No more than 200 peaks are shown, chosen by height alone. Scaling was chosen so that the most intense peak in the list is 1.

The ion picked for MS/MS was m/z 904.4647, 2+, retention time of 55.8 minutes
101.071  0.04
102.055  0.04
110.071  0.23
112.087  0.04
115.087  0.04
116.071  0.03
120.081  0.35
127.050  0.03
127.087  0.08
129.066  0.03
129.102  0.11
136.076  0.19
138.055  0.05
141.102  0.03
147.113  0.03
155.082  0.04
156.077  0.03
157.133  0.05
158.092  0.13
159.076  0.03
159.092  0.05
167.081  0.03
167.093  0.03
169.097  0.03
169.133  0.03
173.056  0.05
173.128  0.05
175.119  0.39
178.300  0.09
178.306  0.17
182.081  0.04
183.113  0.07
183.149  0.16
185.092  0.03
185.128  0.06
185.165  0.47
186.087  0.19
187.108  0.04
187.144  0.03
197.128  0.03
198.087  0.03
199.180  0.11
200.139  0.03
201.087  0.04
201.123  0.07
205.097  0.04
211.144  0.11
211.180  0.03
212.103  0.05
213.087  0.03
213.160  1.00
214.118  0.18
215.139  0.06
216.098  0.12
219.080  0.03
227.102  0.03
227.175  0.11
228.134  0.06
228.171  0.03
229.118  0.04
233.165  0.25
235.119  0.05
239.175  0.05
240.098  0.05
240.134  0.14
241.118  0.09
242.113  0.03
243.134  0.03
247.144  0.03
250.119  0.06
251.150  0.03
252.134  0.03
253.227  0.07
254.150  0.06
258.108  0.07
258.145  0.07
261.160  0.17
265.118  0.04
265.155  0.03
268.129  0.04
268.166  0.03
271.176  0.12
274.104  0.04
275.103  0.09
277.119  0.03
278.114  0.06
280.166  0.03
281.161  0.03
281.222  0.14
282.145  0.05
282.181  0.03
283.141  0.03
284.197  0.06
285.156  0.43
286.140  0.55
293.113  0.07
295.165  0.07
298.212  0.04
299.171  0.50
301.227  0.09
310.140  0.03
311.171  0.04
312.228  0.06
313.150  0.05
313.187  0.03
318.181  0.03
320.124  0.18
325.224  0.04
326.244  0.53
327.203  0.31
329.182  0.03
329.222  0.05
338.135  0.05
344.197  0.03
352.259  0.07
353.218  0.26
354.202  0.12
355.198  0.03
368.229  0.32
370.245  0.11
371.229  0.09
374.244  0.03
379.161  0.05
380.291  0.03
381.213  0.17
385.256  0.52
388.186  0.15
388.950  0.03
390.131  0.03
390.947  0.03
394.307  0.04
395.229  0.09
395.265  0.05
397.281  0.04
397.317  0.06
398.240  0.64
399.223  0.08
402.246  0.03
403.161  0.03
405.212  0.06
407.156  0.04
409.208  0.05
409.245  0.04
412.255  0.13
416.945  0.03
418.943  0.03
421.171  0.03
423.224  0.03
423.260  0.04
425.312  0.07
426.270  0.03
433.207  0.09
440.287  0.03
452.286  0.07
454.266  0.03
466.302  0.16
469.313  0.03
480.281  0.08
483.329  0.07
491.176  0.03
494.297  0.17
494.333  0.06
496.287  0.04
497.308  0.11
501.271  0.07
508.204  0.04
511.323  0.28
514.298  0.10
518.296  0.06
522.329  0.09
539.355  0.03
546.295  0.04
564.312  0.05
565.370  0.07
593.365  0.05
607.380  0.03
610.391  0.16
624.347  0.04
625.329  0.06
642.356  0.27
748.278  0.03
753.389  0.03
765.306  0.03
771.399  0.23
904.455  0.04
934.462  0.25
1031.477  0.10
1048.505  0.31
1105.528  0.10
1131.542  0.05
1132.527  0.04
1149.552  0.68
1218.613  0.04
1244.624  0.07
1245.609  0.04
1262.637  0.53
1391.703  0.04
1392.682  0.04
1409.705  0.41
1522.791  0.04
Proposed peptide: GDLLFLTNYEQEPIR (99%)
PTMs: none
Precursor mass error: -0.2 ppm
Explained intensity: 34%
Bond coverage: 12 of 14
Source protein: Signal peptidase complex catalytic subunit SEC11 (O3P69_013409, A0AAW0U0V1)
Position in protein: 62-76
Residues whose order the peaks leave open: G1-D2, P13-I14
Explained peaks: {"175.119": "y1 +R", "385.256": "y3 +PI", "514.298": "y4 +E", "642.356": "y5 +Q", "771.399": "y6 +E", "934.462": "y7 +Y", "1048.505": "y8 +N", "1149.552": "y9 +T", "1262.637": "y10 +L", "1409.705": "y11 +F", "1522.791": "y12 +L", "173.056": "b2 +GD", "286.140": "b3 +L", "399.223": "b4 +L", "546.295": "b5 +F", "158.092": "y1-17", "271.176": "y2-17", "368.229": "y3-17", "496.287": "y4-18", "624.347": "y5-18", "625.329": "y5-17", "753.389": "y6-18", "1031.477": "y8-17", "1131.542": "y9-18", "1132.527": "y9-17", "1244.624": "y10-18", "1245.609": "y10-17", "1391.703": "y11-18", "1392.682": "y11-17", "268.129": "b3-18", "381.213": "b4-18", "258.145": "a3", "371.229": "a4", "518.296": "a5", "311.171": "internal LTN-18", "329.182": "internal LTN", "374.244": "internal LLF", "379.161": "internal TNY", "403.161": "internal YEQ-18", "407.156": "internal NYE", "421.171": "internal YEQ", "508.204": "internal TNYE", "101.071": "immonium Q", "102.055": "immonium E", "112.087": "immonium R-17", "120.081": "immonium F", "136.076": "immonium Y"}

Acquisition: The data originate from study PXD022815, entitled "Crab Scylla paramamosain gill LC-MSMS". The sample was sourced from Scylla paramamosain. Protein digestion was performed with trypsin. Setup: Orbitrap Fusion Lumos, HCD.